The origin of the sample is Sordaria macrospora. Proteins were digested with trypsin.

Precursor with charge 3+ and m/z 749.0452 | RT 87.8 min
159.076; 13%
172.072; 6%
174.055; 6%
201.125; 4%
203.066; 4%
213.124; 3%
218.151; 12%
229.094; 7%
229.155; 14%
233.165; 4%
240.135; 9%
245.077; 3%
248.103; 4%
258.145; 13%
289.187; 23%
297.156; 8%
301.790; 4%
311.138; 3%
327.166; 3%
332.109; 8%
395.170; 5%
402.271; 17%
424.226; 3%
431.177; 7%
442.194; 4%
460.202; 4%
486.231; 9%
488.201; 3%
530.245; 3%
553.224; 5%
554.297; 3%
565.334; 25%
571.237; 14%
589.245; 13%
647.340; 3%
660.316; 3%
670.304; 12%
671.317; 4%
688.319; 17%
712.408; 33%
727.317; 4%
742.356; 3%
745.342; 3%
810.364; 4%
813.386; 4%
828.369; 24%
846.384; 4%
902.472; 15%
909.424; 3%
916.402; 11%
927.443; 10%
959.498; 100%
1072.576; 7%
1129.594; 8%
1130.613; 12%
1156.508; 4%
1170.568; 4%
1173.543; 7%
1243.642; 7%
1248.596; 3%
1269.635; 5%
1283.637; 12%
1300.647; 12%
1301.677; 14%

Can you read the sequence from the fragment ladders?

The precursor ion at m/z 749.0452 carries charge 3+, so its neutral mass is 2244.114 Da.

The y series is read from the C-terminus and starts from water plus a proton (19.018):
y2 218.151: +199.133 = a mass that would fit A + K
y3 289.187: +71.036 = A
y4 402.271: +113.084 = L/I
y5 565.334: +163.063 = Y
y6 712.408: +147.074 = F
y7 902.472: +190.064 = W(+3.99)
y8 959.498: +57.026 = G
y9 1072.576: +113.078 = L/I
y10 1129.594: +57.018 = G
y11 1243.642: +114.048 = N
y12 1300.647: +57.005 = G
Last y ion to whole peptide (MH+): 944.47 = a gap that this step does not resolve

b series (read from the N-terminus; start 1.007, a proton):
b2 159.076: +158.069 = a mass that would fit A + S, or G + T
b3 258.145: +99.069 = V
b5 460.202: +202.057 = a mass that would fit D + S
b6 589.245: +129.043 = E
b7 688.319: +99.074 = V
b8 745.342: +57.023 = G
b9 846.384: +101.042 = T
b ion 1173.543: +327.159 = a gap that this step does not resolve

The complement of y 1300.647 lies 99.10 from b 846.384: V

Together the steps give [158.069 Da]V[202.057 Da]EVGTVGNGLGW[+3.9949]FYLA[199.133 Da], with each open stretch written as its mass. L is written for L/I.

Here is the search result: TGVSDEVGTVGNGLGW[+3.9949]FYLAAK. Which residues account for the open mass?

158.069: TG, 158.069 by calculation
202.057: SD, 202.059 by calculation
199.133: AK, 199.132 by calculation
Whole peptide: calculated 2244.106 Da, measured 2244.114.

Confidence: high
Ions assigned: 959.498 [y8+], 712.408 [y6+], 565.334 [y5+], 828.369 [b9-H2O+], 289.187 [y3+], 688.319 [b7+], 402.271 [y4+], 902.472 [y7+], 571.237 [b6-H2O+], 258.145 [b3+], 159.076 [b2+], 589.245 [b6+], 1283.637 [y12-NH3+], 1300.647 [y12+], 218.151 [y2+], 670.304 [b7-H2O+], 927.443 [b10-H2O+], 240.135 [b3-H2O+], 1129.594 [y10+], 332.109 [internal SDE], 1173.543 [b13+], 431.177 [internal VSDE], 1072.576 [y9+], 1243.642 [y11+], 229.094 [internal GNG], 172.072 [internal GN], 395.170 [internal GW[+3.9949]F], 846.384 [b9+], 460.202 [b5+], 1156.508 [b13-NH3+], 727.317 [b8-H2O+], 248.103 [internal GW[+3.9949]], 201.125 [y2-NH3+], 203.066 [internal SD], 442.194 [b5-H2O+], 424.226 [internal FYL], 245.077 [internal DE], 311.138 [internal FY], 327.166 [b4-H2O+], 745.342 [b8+], 660.316 [a7+]